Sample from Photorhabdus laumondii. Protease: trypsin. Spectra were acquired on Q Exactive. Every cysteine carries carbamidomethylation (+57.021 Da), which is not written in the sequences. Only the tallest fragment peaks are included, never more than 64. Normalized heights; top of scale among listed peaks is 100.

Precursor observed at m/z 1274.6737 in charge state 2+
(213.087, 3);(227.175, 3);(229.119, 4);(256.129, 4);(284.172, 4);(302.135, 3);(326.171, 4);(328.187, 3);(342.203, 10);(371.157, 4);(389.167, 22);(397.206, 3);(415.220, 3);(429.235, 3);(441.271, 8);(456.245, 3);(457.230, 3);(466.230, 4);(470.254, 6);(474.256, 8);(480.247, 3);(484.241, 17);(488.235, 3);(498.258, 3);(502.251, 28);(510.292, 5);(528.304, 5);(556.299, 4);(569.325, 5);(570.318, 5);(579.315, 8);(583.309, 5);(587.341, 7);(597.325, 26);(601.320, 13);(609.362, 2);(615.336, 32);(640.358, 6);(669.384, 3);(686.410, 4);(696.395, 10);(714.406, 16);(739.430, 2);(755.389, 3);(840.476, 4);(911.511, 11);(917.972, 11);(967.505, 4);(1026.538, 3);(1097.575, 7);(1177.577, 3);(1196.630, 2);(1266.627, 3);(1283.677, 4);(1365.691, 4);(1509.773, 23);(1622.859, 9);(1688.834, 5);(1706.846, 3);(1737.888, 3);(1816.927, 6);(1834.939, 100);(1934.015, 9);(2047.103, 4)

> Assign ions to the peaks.
y2 +HK at 284.172; y3 +W at 470.254; y4 +V at 569.325; y5 +A at 640.358; y6 +V at 739.430; y7 +T at 840.476; y8 +A at 911.511; y9 +D at 1026.538; y10 +A at 1097.575; y12 +SV at 1283.677; y14 +PE at 1509.773; y14²⁺ at 755.389; y15 +L at 1622.859; y16 +D at 1737.888; y17 +P at 1834.939; y17²⁺ at 917.972; y18 +V at 1934.015; y18²⁺ at 967.505; y19 +L at 2047.103; b4 at 389.167; b5 +I at 502.251; b6 +L at 615.336; b7 +V at 714.406; y17-H2O at 1816.927; b3-H2O at 256.129; b4-H2O at 371.157; b5-H2O at 484.241; b6-H2O at 597.325; b7-H2O at 696.395; a5 at 474.256; a6 at 587.341; a7 at 686.410; internal PD at 213.087; internal IL at 227.175; internal DI at 229.119; internal SVD at 302.135; internal PDL at 326.171; internal VDI at 328.187; internal DIL at 342.203; internal SVDI at 415.220; internal VDIL at 441.271

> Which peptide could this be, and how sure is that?
1. SSVDILVPDLPESVADATVAVWHK | 0.99

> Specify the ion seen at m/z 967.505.
m/z: 967.505 | Ion: y18²⁺ | Description: the last 18 residues (VPDLPESVADATVAVWHK), charge 2+